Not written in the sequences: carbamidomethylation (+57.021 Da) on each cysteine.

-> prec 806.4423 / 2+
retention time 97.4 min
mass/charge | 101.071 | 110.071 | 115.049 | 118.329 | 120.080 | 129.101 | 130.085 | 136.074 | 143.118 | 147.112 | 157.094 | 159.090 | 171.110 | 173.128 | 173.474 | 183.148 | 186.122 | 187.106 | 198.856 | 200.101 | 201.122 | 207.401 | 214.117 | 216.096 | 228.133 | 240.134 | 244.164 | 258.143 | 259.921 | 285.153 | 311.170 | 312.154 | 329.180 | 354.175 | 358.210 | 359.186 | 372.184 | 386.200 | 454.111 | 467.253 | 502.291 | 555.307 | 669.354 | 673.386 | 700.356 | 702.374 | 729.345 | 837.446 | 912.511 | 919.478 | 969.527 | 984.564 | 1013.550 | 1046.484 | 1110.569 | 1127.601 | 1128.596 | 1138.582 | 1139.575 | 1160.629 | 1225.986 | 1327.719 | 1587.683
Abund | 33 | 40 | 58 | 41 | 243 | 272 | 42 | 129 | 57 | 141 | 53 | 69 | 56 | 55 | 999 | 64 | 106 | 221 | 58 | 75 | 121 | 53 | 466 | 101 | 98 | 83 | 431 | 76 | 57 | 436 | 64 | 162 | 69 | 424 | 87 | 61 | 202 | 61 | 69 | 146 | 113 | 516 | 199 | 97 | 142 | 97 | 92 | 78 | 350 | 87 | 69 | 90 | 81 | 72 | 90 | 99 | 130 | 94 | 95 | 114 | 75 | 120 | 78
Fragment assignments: 147.112 = y1 +K; 244.164 = y2 +P; 359.186 = y3 +D; 555.307 = y5 +PV; 702.374 = y6 +F; 912.511 = y8 +PL; 1013.550 = y9 +T; 1127.601 = y10 +N; 1327.719 = y12 +SL; 115.049 = b1 +(carb)-A; 214.117 = b2 +V; 285.153 = b3 +A; 372.184 = b4 +S; 700.356 = b7 +LNT; 129.101 = y1-H2O; 130.085 = y1-NH3; 1110.569 = y10-NH3; 354.175 = b4-H2O; 467.253 = b5-H2O; 186.122 = a2; 143.118 = VA-CO internal; 171.110 = VA internal; 173.128 = SL-CO internal; 201.122 = SL internal; 216.096 = NT internal; 228.133 = LN internal; 240.134 = VAS-H2O internal; 258.143 = VAS internal; 311.170 = LNT-H2O internal; 312.154 = PVD internal; 329.180 = LNT internal; 358.210 = PLF internal; 386.200 = ASLN internal; 669.354 = PLFPVD internal; 120.080 = imm(F); 1128.596 = y10 isotope
Sequences that fit: {"(carb)-AVASLNTPLFPVDPK": "90%"}
Modified residues: carbamylation on the N-terminus; Bond coverage: 12 of 14; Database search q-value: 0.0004; Neutral mass: 1610.870 Da

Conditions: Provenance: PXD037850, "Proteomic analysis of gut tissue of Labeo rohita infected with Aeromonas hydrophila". Sample organism: Labeo rohita. The sample: material: intestine tissue; treatment: vehicle (PBS injection); time: 48 hours post infection. The peptides come from proteins digested with trypsin. The fragmentation method was HCD, and the measurements were made on Orbitrap Fusion.